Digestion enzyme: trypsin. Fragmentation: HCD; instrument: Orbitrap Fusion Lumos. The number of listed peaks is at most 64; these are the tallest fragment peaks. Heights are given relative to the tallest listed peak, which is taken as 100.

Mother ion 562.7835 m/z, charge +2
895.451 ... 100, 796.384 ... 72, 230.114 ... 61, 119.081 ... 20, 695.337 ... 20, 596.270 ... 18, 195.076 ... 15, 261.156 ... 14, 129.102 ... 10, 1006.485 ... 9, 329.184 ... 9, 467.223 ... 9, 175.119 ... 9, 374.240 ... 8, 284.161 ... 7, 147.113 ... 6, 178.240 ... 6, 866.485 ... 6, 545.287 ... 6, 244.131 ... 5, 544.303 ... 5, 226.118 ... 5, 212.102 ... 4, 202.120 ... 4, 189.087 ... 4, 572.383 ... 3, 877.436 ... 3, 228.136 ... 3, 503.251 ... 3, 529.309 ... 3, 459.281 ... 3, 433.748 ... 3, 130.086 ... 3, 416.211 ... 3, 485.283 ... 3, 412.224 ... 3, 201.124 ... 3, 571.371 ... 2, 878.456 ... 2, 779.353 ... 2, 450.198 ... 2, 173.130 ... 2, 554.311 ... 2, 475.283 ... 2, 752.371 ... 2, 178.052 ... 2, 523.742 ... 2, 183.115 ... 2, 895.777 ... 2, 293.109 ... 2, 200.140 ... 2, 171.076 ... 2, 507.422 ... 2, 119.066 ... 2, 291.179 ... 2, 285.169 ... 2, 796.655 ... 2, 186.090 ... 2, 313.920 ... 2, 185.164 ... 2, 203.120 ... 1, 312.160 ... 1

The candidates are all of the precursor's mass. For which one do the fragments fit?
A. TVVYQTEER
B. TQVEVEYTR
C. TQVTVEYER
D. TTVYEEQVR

Answer: C (TQVTVEYER). b and y ions matched to peaks: 2 for A, 5 for B, 8 for C and 1 for D.

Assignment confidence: confident, 99%
Annotated peaks: 175.119 = y1, 467.223 = y3, 596.270 = y4, 695.337 = y5, 796.384 = y6, 895.451 = y7, 230.114 = b2, 329.184 = b3, 450.198 = y3-NH3, 779.353 = y6-NH3, 877.436 = y7-H2O, 1006.485 = y8-NH3, 503.251 = y8-H2O++, 212.102 = b2-H2O, 412.224 = b4-H2O, 202.120 = a2, 173.130 = int VT-CO, 183.115 = int VT-H2O, 200.140 = int QV-CO, 201.124 = int VT, 228.136 = int QV